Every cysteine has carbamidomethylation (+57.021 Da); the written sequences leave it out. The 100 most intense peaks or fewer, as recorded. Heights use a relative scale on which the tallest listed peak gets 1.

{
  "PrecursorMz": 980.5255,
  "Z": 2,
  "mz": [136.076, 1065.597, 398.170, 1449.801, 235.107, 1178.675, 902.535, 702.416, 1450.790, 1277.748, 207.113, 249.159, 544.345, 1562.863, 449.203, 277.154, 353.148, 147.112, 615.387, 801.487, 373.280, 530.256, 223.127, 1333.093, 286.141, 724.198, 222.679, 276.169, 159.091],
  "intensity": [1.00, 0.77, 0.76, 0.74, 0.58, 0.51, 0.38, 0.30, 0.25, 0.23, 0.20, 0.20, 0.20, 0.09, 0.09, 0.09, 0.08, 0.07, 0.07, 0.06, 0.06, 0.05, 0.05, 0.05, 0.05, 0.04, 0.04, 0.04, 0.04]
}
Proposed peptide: SFYIGDVLYTVSAGNLIK - 99%
Chemical formula: C92H142N20O27; Calculated monoisotopic mass: 1959.0353 Da; Mass error: +0.6 ppm; Bond coverage: 13 of 17
Fragment ions: 136.076 [imm. Y]; 1065.597 [y10]; 398.170 [b3]; 1449.801 [y14]; 235.107 [b2]; 1178.675 [y11]; 902.535 [y9]; 702.416 [y7]; 1277.748 [y12]; 207.113 [a2]; 249.159 [int(YI-CO)]; 544.345 [y5]; 1562.863 [y15]; 449.203 [int(YIGD)]; 277.154 [int(YI)]; 147.112 [y1]; 615.387 [y6]; 801.487 [y8]; 373.280 [y3]; 286.141 [int(IGD)]

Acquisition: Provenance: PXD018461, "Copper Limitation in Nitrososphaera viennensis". Material from Nitrososphaera viennensis EN76 was analysed. Recorded for this sample: strain: EN76; material: cells; treatment: copper limitation (TETA chelator); time: 13 days; extract: TRIzol protein extract. For digestion, trypsin was used. The instrument used was Q Exactive Plus. Note that fragments of known charge are reported as if singly charged.